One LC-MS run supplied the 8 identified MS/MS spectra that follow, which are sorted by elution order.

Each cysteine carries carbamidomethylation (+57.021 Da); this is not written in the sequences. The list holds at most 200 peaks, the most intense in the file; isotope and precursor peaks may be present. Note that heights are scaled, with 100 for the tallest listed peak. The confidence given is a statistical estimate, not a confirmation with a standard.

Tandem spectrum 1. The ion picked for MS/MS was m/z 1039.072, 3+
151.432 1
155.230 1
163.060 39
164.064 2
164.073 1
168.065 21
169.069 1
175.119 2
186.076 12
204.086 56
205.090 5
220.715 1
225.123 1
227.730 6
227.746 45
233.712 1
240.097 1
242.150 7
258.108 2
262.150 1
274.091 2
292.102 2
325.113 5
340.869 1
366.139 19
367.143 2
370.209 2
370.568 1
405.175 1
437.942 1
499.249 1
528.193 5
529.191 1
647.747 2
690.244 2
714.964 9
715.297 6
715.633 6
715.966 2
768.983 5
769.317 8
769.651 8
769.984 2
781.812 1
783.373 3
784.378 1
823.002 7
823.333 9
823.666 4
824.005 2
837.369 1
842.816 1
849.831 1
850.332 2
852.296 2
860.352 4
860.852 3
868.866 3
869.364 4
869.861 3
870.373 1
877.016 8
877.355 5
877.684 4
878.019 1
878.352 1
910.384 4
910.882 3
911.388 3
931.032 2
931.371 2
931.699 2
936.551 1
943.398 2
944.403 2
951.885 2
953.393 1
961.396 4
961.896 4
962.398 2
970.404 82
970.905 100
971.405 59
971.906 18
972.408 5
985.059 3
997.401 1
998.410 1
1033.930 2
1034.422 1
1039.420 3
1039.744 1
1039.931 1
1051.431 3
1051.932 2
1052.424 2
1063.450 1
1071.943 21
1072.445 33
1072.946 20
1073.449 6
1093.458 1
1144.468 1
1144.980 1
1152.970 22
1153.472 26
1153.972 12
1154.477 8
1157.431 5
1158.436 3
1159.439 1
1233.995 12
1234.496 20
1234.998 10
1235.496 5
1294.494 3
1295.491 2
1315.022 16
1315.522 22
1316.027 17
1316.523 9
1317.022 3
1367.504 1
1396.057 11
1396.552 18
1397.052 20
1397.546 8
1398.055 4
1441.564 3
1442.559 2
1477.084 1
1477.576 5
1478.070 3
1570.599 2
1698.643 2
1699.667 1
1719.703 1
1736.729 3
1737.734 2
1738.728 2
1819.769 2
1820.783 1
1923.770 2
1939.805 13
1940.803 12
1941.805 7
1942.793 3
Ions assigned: 175.119 y1 +R, 262.150 y2 +S, 1367.504 y11, 242.150 b2 +LQ, 370.209 b3 +Q, 499.249 b4 +E, 783.373 b6 +FH, 943.398 b7 +C, 781.812 b13++, 1477.576 y12-H2O, 225.123 b2-NH3, 168.065 oxonium HexNAc-2H2O, 186.076 oxonium HexNAc-H2O, 204.086 oxonium HexNAc, 366.139 oxonium HexHexNAc, 528.193 oxonium Hex2HexNAc, 714.964 Y2+++, 768.983 Y3+++, 823.002 Y4+++, 868.866 Y0++, 877.016 Y5+++, 970.404 Y1++, 1071.943 Y2++, 1152.970 Y3++, 1233.995 Y4++, 1315.022 Y5++, 1736.729 Y0, 1939.805 Y1, 240.097 internal QE-H2O, 258.108 internal QE, 405.175 internal QEF, 169.069 oxonium HexNAc-2H2O iso1, 205.090 oxonium HexNAc iso1, 367.143 oxonium HexHexNAc iso1, 715.297 Y2+++ iso1, 715.633 Y2+++ iso2, 715.966 Y2+++ iso3, 769.317 Y3+++ iso1, 769.651 Y3+++ iso2, 769.984 Y3+++ iso3, 784.378 b6 iso1, 823.333 Y4+++ iso1, 823.666 Y4+++ iso2, 824.005 Y4+++ iso3, 869.364 Y0++ iso1, 869.861 Y0++ iso2, 877.355 Y5+++ iso1, 877.684 Y5+++ iso2, 878.019 Y5+++ iso3, 944.403 b7 iso1, 970.905 Y1++ iso1, 971.405 Y1++ iso2, 971.906 Y1++ iso3, 1072.445 Y2++ iso1, 1072.946 Y2++ iso2, 1073.449 Y2++ iso3, 1153.472 Y3++ iso1, 1153.972 Y3++ iso2, 1154.477 Y3++ iso3, 1234.496 Y4++ iso1, 1234.998 Y4++ iso2, 1235.496 Y4++ iso3, 1315.522 Y5++ iso1, 1316.027 Y5++ iso2, 1316.523 Y5++ iso3, 1737.734 Y0 iso1, 1738.728 Y0 iso2, 1940.803 Y1 iso1, 1941.805 Y1 iso2, 1942.793 Y1 iso3
Best hit: LQQEFHCCGSNNSR carrying about 1378 Da of N-glycan of unsettled composition (strong, 90%)

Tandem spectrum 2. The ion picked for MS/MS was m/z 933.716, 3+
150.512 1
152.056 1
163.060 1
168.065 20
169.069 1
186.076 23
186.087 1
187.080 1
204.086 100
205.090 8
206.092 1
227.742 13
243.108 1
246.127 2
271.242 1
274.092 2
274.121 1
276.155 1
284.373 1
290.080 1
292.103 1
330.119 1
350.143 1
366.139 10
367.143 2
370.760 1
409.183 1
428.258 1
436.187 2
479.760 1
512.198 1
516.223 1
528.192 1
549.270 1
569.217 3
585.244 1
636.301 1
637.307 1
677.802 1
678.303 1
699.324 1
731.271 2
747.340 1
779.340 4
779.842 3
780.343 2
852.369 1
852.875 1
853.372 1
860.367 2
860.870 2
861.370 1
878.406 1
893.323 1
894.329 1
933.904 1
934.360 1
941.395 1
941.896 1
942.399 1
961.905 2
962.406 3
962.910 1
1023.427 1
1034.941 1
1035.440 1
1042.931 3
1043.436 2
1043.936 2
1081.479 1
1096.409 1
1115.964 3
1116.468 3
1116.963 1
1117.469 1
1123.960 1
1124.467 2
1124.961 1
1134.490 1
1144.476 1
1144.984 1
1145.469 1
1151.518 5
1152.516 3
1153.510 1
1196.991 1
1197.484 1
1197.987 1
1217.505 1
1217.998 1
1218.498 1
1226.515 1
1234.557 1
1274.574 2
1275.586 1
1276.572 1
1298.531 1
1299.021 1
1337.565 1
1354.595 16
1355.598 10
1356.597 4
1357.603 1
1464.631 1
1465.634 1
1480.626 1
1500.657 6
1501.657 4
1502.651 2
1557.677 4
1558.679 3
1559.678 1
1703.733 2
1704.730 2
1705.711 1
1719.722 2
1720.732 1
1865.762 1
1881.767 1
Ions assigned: 436.187 y3 +CEK, 636.301 y5 +SI, 246.127 a2, 168.065 oxonium HexNAc-2H2O, 186.076 oxonium HexNAc-H2O, 204.086 oxonium HexNAc, 366.139 oxonium HexHexNAc, 528.192 oxonium Hex2HexNAc, 677.802 Y1++, 779.340 Y2++, 852.369 Y2+Fuc++, 860.367 Y3++, 941.395 Y4++, 1151.518 Y0, 1354.595 Y1, 1500.657 Y1+Fuc, 1557.677 Y2, 1703.733 Y2+Fuc, 1719.722 Y3, 1881.767 Y4, 243.108 internal NQ, 274.121 internal IC, 290.080 internal CE, 169.069 oxonium HexNAc-2H2O iso1, 187.080 oxonium HexNAc-H2O iso1, 205.090 oxonium HexNAc iso1, 206.092 oxonium HexNAc iso2, 367.143 oxonium HexHexNAc iso1, 637.307 y5 iso1, 678.303 Y1++ iso1, 779.842 Y2++ iso1, 780.343 Y2++ iso2, 852.875 Y2+Fuc++ iso1, 853.372 Y2+Fuc++ iso2, 860.870 Y3++ iso1, 861.370 Y3++ iso2, 941.896 Y4++ iso1, 942.399 Y4++ iso2, 1152.516 Y0 iso1, 1355.598 Y1 iso1, 1356.597 Y1 iso2, 1357.603 Y1 iso3, 1501.657 Y1+Fuc iso1, 1502.651 Y1+Fuc iso2, 1558.679 Y2 iso1, 1559.678 Y2 iso2, 1704.730 Y2+Fuc iso1, 1720.732 Y3 iso1
Best hit: CIN[Glycan:HexNAc5Hex3Fuc1]QSICEK (strong, 90%)
Residues the ladder does not order: C1-Q4, S5-I6, C7-K9

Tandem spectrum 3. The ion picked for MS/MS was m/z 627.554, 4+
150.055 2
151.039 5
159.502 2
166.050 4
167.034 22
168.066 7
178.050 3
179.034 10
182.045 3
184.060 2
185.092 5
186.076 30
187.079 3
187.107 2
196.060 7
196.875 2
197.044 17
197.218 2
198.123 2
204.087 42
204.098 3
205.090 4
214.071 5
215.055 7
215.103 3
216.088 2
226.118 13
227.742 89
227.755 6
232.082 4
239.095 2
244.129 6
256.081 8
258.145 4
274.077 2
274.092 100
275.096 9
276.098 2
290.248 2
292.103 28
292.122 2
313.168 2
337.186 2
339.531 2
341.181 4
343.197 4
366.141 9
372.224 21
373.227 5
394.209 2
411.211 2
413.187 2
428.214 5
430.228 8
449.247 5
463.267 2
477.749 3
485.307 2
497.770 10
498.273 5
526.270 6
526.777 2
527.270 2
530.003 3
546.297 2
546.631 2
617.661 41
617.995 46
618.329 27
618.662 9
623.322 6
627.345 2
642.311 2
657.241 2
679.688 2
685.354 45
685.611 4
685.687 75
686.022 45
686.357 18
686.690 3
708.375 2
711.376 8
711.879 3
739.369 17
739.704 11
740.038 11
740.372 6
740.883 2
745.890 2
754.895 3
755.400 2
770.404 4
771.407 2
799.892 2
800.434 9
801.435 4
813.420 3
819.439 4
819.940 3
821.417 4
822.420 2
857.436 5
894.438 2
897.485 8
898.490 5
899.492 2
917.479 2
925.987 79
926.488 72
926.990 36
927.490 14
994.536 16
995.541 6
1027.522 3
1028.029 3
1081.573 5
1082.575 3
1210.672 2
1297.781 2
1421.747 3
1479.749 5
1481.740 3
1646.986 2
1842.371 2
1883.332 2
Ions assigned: 372.224 y3 +PQK, 485.307 y4 +L, 800.434 y7 +PSM, 897.485 y8 +P, 449.247 y8++, 994.536 y9 +P, 497.770 y9++, 1081.573 y10 +S, 1421.747 y13 +PDK, 711.376 y13++, 754.895 y14++ +S, 546.297 y15+++ +K, 215.103 b2 +VD, 343.197 b3 +K, 430.228 b4 +S, 642.311 b6 +PD, 770.404 b7 +K, 857.436 b8 +S, 477.749 b9++ +P, 526.270 b10++ +P, 1479.749 b14, 258.145 y2-NH3, 745.890 y14-H2O++, 187.107 a2, 168.066 oxonium HexNAc-2H2O, 186.076 oxonium HexNAc-H2O, 204.087 oxonium HexNAc, 274.092 oxonium NeuAc-H2O, 292.103 oxonium NeuAc, 366.141 oxonium HexHexNAc, 617.661 Y0+++, 657.241 oxonium HexHexNAcNeuAc, 685.354 Y1+++, 925.987 Y0++, 1027.522 Y1++, 185.092 internal SP, 198.123 internal PQ-CO, 226.118 internal PQ, 244.129 internal DK, 341.181 internal PDK, 413.187 internal PPSM, 428.214 internal DKSP, 623.322 internal PPPSML, 187.079 oxonium HexNAc-H2O iso1, 205.090 oxonium HexNAc iso1, 275.096 oxonium NeuAc-H2O iso1, 276.098 oxonium NeuAc-H2O iso2, 373.227 y3 iso1, 498.273 y9++ iso1, 526.777 b10++ iso1, 546.631 y15+++ iso1, 617.995 Y0+++ iso1, 618.329 Y0+++ iso2, 618.662 Y0+++ iso3, 685.687 Y1+++ iso1, 686.022 Y1+++ iso2, 686.357 Y1+++ iso3, 711.879 y13++ iso1, 755.400 y14++ iso1, 771.407 b7 iso1, 801.435 y7 iso1, 898.490 y8 iso1, 899.492 y8 iso2, 926.488 Y0++ iso1, 926.990 Y0++ iso2, 927.490 Y0++ iso3, 995.541 y9 iso1, 1028.029 Y1++ iso1, 1082.575 y10 iso1
Best hit: VDKSPDKSPPPSMLPQK, carrying O-linked sugar of composition HexNAc1Hex1NeuAc1 (+656.228 Da) at an undetermined site (strong, 90%)

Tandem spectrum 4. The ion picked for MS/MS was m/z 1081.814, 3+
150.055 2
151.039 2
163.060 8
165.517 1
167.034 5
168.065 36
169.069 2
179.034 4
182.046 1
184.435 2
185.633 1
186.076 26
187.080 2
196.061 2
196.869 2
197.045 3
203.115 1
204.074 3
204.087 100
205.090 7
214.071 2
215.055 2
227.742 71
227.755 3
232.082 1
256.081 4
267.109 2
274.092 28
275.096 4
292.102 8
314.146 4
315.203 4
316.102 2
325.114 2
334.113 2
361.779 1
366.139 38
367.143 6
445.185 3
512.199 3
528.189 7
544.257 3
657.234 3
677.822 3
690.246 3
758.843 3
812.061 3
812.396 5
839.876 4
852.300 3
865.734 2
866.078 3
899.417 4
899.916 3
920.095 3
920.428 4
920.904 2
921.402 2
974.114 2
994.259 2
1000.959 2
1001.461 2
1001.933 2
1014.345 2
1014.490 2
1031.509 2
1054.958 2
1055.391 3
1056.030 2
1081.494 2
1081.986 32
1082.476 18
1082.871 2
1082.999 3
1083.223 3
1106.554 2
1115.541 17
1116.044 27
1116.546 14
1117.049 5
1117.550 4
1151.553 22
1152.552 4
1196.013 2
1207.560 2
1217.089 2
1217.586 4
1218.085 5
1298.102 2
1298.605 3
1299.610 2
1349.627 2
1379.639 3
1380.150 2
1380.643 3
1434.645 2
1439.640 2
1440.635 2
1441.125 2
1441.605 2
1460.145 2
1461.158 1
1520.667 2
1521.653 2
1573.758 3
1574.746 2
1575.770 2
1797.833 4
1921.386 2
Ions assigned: 315.203 y3 +PAK, 314.146 b3 +ANQ, 445.185 b4 +M, 544.257 b5 +V, 1106.554 b10, 677.822 b12++ +TF, 168.065 oxonium HexNAc-2H2O, 186.076 oxonium HexNAc-H2O, 204.087 oxonium HexNAc, 366.139 oxonium HexHexNAc, 528.189 oxonium Hex2HexNAc, 865.734 Y3+++, 1115.541 Y1++, 1217.089 Y2++, 1298.102 Y3++, 1460.145 Y5++, 169.069 oxonium HexNAc-2H2O iso1, 187.080 oxonium HexNAc-H2O iso1, 205.090 oxonium HexNAc iso1, 367.143 oxonium HexHexNAc iso1, 1116.044 Y1++ iso1, 1116.546 Y1++ iso2, 1117.049 Y1++ iso3, 1217.586 Y2++ iso1, 1218.085 Y2++ iso2, 1298.605 Y3++ iso1
Best hit: ANQMVIPHNTTFQTEPAK with an N-glycan of about 1216 Da, composition not settled (strong, 90%)

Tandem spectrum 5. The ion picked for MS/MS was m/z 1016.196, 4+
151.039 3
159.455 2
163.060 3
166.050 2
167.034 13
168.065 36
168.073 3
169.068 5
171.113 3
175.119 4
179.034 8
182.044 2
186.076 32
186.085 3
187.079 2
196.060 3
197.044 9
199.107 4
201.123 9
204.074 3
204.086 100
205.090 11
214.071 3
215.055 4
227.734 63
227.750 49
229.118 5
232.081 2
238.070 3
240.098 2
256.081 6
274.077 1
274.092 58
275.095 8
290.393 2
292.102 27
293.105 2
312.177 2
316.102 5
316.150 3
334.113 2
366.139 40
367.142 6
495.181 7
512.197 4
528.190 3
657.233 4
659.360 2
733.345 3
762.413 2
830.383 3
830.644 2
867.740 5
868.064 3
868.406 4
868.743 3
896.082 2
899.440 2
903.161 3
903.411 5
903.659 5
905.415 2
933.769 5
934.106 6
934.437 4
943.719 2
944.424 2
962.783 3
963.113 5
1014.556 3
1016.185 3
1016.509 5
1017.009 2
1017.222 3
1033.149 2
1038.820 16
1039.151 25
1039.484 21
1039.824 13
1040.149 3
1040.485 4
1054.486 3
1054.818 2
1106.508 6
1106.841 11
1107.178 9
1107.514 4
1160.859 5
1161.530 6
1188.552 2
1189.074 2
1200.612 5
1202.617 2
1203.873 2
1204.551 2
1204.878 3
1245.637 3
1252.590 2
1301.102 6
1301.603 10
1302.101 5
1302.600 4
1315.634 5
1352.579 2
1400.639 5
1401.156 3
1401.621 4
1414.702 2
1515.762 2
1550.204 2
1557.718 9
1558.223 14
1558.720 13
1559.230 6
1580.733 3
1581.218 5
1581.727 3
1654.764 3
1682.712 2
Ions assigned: 175.119 y1 +R, 312.177 y2 +H, 659.360 y5 +VFT, 1014.556 y8 +NQI, 1200.612 y10 +GE, 1315.634 y11 +D, 1414.702 y12 +V, 1515.762 y13 +T, 1252.590 y22++, 1301.102 y23++ +P, 867.740 y23+++, 933.769 y25+++ +PT, 962.783 y26+++ +S, 229.118 b2 +DL, 316.150 b3 +S, 1682.712 b16-H2O, 201.123 a2, 168.065 oxonium HexNAc-2H2O, 186.076 oxonium HexNAc-H2O, 204.086 oxonium HexNAc, 274.092 oxonium NeuAc-H2O, 292.102 oxonium NeuAc, 366.139 oxonium HexHexNAc, 657.233 oxonium HexHexNAcNeuAc, 1038.820 Y0+++, 1106.508 Y1+++, 1557.718 Y0++, 171.113 internal PT-CO, 199.107 internal PT, 169.068 oxonium HexNAc-2H2O iso1, 187.079 oxonium HexNAc-H2O iso1, 205.090 oxonium HexNAc iso1, 275.095 oxonium NeuAc-H2O iso1, 293.105 oxonium NeuAc iso1, 367.142 oxonium HexHexNAc iso1, 934.106 y25+++ iso1, 934.437 y25+++ iso2, 963.113 y26+++ iso1, 1039.151 Y0+++ iso1, 1039.484 Y0+++ iso2, 1039.824 Y0+++ iso3, 1106.841 Y1+++ iso1, 1107.178 Y1+++ iso2, 1107.514 Y1+++ iso3, 1301.603 y23++ iso1, 1302.101 y23++ iso2, 1302.600 y23++ iso3, 1558.223 Y0++ iso1, 1558.720 Y0++ iso2, 1559.230 Y0++ iso3
Best hit: DLSPTPESSGSFQEHTVDGENQIVFTHR with O-linked sugar of composition HexNAc1Hex1NeuAc2 (+947.323 Da); the site is not settled (strong, 90%)

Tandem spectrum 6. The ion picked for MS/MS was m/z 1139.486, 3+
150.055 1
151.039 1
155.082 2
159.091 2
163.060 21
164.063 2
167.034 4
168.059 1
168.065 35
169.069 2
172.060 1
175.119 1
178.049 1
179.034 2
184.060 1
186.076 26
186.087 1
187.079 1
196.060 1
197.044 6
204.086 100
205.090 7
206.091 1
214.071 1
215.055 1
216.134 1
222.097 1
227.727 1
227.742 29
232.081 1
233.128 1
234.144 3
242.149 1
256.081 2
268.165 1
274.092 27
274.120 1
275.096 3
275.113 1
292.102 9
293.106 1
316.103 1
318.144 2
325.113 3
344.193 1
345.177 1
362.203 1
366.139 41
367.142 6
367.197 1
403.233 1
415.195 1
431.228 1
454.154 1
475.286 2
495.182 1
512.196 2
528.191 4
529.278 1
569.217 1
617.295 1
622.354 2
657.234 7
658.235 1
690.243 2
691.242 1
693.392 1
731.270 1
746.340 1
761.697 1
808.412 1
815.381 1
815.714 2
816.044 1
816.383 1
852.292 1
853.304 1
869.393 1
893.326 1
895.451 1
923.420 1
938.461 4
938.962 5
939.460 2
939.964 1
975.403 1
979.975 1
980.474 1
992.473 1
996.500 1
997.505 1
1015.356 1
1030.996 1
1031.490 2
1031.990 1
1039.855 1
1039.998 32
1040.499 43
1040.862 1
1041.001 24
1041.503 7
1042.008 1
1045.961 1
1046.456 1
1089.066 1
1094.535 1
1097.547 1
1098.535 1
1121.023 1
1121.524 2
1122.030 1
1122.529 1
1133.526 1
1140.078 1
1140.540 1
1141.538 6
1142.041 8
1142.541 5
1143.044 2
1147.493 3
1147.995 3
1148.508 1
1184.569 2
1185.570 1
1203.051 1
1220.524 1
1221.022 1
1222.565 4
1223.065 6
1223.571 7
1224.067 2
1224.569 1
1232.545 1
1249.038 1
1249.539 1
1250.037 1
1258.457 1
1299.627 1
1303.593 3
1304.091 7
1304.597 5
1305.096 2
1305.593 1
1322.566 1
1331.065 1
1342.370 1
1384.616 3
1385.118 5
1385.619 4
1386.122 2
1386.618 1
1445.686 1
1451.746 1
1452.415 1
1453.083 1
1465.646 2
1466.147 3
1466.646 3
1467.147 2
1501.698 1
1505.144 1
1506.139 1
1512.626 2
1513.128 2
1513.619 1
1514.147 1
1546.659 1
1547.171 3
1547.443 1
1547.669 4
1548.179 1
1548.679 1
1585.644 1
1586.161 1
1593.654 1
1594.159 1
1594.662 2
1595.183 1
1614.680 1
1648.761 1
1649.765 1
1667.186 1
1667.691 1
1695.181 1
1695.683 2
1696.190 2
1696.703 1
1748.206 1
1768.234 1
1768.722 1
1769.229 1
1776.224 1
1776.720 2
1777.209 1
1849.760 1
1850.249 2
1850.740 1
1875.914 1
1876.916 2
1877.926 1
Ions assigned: 234.144 y2 +SK, 362.203 y3 +Q, 475.286 y4 +L, 622.354 y5 +F, 693.392 y6 +A, 808.412 y7 +D, 895.451 y8 +S, 996.500 y9 +T, 1097.547 y10 +T, 1184.569 y11 +S, 318.144 b3 +YPG, 216.134 y2-H2O, 344.193 y3-H2O, 345.177 y3-NH3, 233.128 a2, 168.065 oxonium HexNAc-2H2O, 186.076 oxonium HexNAc-H2O, 204.086 oxonium HexNAc, 366.139 oxonium HexHexNAc, 528.191 oxonium Hex2HexNAc, 938.461 Y0++, 1039.998 Y1++, 1141.538 Y2++, 1222.565 Y3++, 1303.593 Y4++, 1875.914 Y0, 155.082 internal PG, 242.149 internal LQ, 268.165 internal PGI, 529.278 internal PGIFN, 169.069 oxonium HexNAc-2H2O iso1, 187.079 oxonium HexNAc-H2O iso1, 205.090 oxonium HexNAc iso1, 206.091 oxonium HexNAc iso2, 367.142 oxonium HexHexNAc iso1, 938.962 Y0++ iso1, 939.460 Y0++ iso2, 939.964 Y0++ iso3, 997.505 y9 iso1, 1040.499 Y1++ iso1, 1041.001 Y1++ iso2, 1041.503 Y1++ iso3, 1142.041 Y2++ iso1, 1142.541 Y2++ iso2, 1143.044 Y2++ iso3, 1185.570 y11 iso1, 1223.065 Y3++ iso1, 1223.571 Y3++ iso2, 1224.067 Y3++ iso3, 1304.091 Y4++ iso1, 1304.597 Y4++ iso2, 1305.096 Y4++ iso3, 1876.916 Y0 iso1, 1877.926 Y0 iso2
Best hit: YPGIFNSTTSDAFLQSK with an N-glycan of about 1541 Da, composition not settled (strong, 90%)

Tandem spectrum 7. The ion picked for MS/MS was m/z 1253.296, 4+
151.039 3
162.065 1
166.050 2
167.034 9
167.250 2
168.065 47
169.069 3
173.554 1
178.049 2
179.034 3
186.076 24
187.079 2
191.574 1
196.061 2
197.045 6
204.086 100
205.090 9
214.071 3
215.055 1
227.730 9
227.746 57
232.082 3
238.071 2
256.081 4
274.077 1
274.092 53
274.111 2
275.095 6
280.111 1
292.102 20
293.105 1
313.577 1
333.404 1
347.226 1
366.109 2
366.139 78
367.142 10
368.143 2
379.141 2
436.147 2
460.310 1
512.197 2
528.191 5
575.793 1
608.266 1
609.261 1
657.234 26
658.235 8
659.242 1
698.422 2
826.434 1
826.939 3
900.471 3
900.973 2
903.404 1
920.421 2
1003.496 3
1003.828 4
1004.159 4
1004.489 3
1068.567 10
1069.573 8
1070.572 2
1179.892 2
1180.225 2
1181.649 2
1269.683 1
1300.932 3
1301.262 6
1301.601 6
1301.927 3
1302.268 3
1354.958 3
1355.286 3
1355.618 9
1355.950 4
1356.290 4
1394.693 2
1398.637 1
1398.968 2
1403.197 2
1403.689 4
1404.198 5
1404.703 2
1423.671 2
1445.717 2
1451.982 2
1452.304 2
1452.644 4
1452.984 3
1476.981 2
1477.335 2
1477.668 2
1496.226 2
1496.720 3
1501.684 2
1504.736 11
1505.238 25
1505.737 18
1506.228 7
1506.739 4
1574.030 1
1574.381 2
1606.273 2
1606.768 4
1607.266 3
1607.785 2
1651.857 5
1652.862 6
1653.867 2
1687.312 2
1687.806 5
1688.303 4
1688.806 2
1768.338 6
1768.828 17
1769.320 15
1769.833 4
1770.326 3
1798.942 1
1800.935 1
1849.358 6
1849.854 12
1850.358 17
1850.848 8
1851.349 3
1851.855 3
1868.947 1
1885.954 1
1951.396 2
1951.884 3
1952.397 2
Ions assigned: 347.226 y3 +TVK, 460.310 y4 +L, 698.422 y6 +TH, 900.471 y8 +SD, 1068.567 y10 +PA, 1181.649 y11 +L, 1651.857 y16, 826.434 y16++, 1798.942 y17 +F, 1885.954 y18 +S, 379.141 b3 +CFA, 920.421 b8, 1868.947 y18-NH3, 903.404 b8-NH3, 280.111 a2, 168.065 oxonium HexNAc-2H2O, 186.076 oxonium HexNAc-H2O, 204.086 oxonium HexNAc, 274.092 oxonium NeuAc-H2O, 292.102 oxonium NeuAc, 366.139 oxonium HexHexNAc, 528.191 oxonium Hex2HexNAc, 657.234 oxonium HexHexNAcNeuAc, 1003.496 Y1+++, 1403.197 Y0++, 1504.736 Y1++, 1606.273 Y2++, 1687.312 Y3++, 1768.338 Y4++, 1849.358 Y5++, 609.261 internal PASDTH, 169.069 oxonium HexNAc-2H2O iso1, 187.079 oxonium HexNAc-H2O iso1, 205.090 oxonium HexNAc iso1, 275.095 oxonium NeuAc-H2O iso1, 293.105 oxonium NeuAc iso1, 367.142 oxonium HexHexNAc iso1, 368.143 oxonium HexHexNAc iso2, 658.235 oxonium HexHexNAcNeuAc iso1, 659.242 oxonium HexHexNAcNeuAc iso2, 1003.828 Y1+++ iso1, 1004.159 Y1+++ iso2, 1004.489 Y1+++ iso3, 1069.573 y10 iso1, 1070.572 y10 iso2, 1403.689 Y0++ iso1, 1404.198 Y0++ iso2, 1404.703 Y0++ iso3, 1505.238 Y1++ iso1, 1505.737 Y1++ iso2, 1506.228 Y1++ iso3, 1606.768 Y2++ iso1, 1607.266 Y2++ iso2, 1652.862 y16 iso1, 1653.867 y16 iso2, 1687.806 Y3++ iso1, 1688.303 Y3++ iso2, 1688.806 Y3++ iso3, 1768.828 Y4++ iso1, 1769.320 Y4++ iso2, 1769.833 Y4++ iso3, 1849.854 Y5++ iso1, 1850.358 Y5++ iso2, 1850.848 Y5++ iso3
Best hit: CFANTVNLSFPSAQSLPASDTHLTVK, glycosylated (about 2205 Da of glycan, composition uncertain) (strong, 90%)

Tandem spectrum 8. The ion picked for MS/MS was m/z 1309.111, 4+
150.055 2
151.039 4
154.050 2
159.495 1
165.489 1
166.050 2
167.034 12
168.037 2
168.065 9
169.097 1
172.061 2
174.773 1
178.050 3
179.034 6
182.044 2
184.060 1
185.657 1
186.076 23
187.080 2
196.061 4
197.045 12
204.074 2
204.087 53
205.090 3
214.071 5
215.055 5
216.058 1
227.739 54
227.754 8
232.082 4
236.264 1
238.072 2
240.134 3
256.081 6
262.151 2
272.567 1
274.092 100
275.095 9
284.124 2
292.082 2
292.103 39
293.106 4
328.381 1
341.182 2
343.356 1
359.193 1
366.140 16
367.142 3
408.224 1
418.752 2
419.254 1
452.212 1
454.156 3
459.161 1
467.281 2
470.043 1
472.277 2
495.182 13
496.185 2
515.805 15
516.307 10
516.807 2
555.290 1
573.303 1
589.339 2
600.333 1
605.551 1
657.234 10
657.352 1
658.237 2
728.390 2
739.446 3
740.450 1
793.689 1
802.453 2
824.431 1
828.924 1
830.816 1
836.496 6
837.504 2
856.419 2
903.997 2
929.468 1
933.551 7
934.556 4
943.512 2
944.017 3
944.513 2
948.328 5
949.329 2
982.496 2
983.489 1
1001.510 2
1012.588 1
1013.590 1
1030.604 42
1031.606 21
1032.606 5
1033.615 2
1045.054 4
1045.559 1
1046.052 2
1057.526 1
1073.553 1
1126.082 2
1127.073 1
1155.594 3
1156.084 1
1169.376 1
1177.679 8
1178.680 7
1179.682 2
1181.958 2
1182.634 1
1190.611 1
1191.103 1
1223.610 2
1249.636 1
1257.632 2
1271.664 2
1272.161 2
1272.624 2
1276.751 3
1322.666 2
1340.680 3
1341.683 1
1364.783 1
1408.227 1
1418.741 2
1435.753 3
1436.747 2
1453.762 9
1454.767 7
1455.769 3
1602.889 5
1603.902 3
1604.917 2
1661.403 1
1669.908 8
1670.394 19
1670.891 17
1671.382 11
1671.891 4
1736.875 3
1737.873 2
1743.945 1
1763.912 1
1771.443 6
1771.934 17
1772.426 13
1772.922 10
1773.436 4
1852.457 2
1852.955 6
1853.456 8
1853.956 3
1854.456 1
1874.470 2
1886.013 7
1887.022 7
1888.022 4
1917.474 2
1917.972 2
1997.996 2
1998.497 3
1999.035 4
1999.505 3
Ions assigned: 262.151 y2 +SR, 739.446 y7, 836.496 y8 +P, 418.752 y8++, 933.551 y9 +P, 467.281 y9++, 1030.604 y10 +P, 515.805 y10++, 1177.679 y11 +F, 589.339 y11++, 1276.751 y12 +V, 1602.889 y16, 1886.013 y19 +PGE, 943.512 y19++, 359.193 b4, 472.277 b5 +L, 600.333 b6 +Q, 657.352 b7 +G, 728.390 b8 +A, 929.468 b11 +GGS, 1057.526 b13 +AG, 1340.680 b16 +PSV, 1453.762 b17 +L, 1736.875 b20 +PGE, 1771.934 y18-NH3, 341.182 b4-H2O, 824.431 b10-H2O, 982.496 b12-H2O, 1223.610 b15-H2O, 1322.666 b16-H2O, 1435.753 b17-H2O, 168.065 oxonium HexNAc-2H2O, 186.076 oxonium HexNAc-H2O, 204.087 oxonium HexNAc, 274.092 oxonium NeuAc-H2O, 292.103 oxonium NeuAc, 366.140 oxonium HexHexNAc, 657.234 oxonium HexHexNAcNeuAc, 1771.443 Y1++, 169.097 internal PA, 240.134 internal PAA, 284.124 internal PGE, 452.212 internal PGEPA, 573.303 internal PAASVF, 187.080 oxonium HexNAc-H2O iso1, 205.090 oxonium HexNAc iso1, 275.095 oxonium NeuAc-H2O iso1, 293.106 oxonium NeuAc iso1, 367.142 oxonium HexHexNAc iso1, 419.254 y8++ iso1, 516.307 y10++ iso1, 516.807 y10++ iso2, 658.237 oxonium HexHexNAcNeuAc iso1, 740.450 y7 iso1, 837.504 y8 iso1, 934.556 y9 iso1, 944.017 y19++ iso1, 944.513 y19++ iso2, 1031.606 y10 iso1, 1032.606 y10 iso2, 1033.615 y10 iso3, 1178.680 y11 iso1, 1179.682 y11 iso2, 1341.683 b16 iso1, 1436.747 b17-H2O iso1, 1454.767 b17 iso1, 1455.769 b17 iso2, 1603.902 y16 iso1, 1604.917 y16 iso2, 1737.873 b20 iso1, 1887.022 y19 iso1, 1888.022 y19 iso2
Best hit: SLSALQGAGGSAGPSVLPGEPAASVFPPPPGPLLSR with O-linked sugar of composition HexNAc2Hex2NeuAc4 (+1894.646 Da); the site is not settled (strong, 90%)

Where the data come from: Protein digestion was performed with trypsin. Peptides were fragmented with HCD.